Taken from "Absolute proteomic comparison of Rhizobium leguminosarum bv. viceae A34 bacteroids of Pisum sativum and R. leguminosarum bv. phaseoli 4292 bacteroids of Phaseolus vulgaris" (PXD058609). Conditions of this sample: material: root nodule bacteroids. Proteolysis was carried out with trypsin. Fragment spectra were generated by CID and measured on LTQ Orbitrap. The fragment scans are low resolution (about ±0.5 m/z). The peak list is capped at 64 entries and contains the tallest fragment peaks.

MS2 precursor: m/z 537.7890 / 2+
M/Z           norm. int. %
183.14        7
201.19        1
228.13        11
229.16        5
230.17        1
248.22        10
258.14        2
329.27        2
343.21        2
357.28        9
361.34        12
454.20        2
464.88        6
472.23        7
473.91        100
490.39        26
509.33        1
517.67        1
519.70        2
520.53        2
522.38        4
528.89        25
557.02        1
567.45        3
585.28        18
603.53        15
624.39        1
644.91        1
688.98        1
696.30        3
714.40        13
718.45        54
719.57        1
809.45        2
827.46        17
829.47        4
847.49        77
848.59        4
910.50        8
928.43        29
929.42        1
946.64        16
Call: GAVEDLELTK (confident, 99%)
Modified residues: none; Molecular formula: C46H79N11O18; Error: +2.8 ppm; Matched intensity: 92%; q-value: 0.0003
Fragment assignments: 473.91 y8^2, 847.49 y7, 718.45 y6, 928.43 b9, 490.39 y4, 528.89 p-18^2, 585.28 b6, 827.46 b8, 946.64 y8, 603.53 y5, 714.40 b7, 361.34 y3, 228.13 b3, 248.22 y2, 357.28 b4, 910.50 b9-18, 472.23 b5, 829.47 y7-18, 848.59 y7 M+1, 567.45 b6-18, 696.30 b7-18, 454.20 b5-18, 329.27 a4, 809.45 b8-18, 719.57 y6 M+1, 929.42 b9 M+1